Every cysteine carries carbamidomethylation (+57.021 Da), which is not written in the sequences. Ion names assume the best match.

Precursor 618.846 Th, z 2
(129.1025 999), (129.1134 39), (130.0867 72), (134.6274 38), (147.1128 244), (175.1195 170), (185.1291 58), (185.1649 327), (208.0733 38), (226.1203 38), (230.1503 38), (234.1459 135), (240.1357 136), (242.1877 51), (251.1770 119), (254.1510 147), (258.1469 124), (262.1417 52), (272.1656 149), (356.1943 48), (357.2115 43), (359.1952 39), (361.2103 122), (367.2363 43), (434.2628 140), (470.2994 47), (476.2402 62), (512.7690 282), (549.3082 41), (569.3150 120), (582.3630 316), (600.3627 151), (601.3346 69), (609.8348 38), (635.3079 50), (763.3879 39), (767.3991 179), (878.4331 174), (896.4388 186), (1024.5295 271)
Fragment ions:
ion	m/z
y1	147.1128
y2	262.1417
y3	361.2103
y4	476.2402
y6	767.3991
y7	896.4388
y8	1024.5295
y8++	512.7690
y9++	569.3150
b4	470.2994
y1-H2O	129.1025
y1-NH3	130.0867
y7-H2O	878.4331
a2	185.1649
prec-H2O++	609.8348
internal-KE-CO	230.1503
internal-KE-H2O	240.1357
internal-LK	242.1877
internal-KE	258.1469
internal-KEYK	549.3082
Candidate sequences: {"VLKEYKDVDK": "firm, 99%"}
Modifications: none
Share of listed intensity explained: 66%
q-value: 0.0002
From protein: Adenylyl cyclase-associated protein 1 (CAP1, Q01518)
Protein positions: 168-177
Stretches of unproven order: Y5-K6

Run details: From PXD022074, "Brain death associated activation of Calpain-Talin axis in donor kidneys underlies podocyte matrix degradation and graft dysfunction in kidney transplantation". Sample source (organism): Homo sapiens. Sample details: run type: fraction series; material: kidney cortex biopsy, pooled; fraction: gel slice 13. Peptides were generated by digestion with trypsin. The mass spectrometer used for acquisition was Q Exactive HF.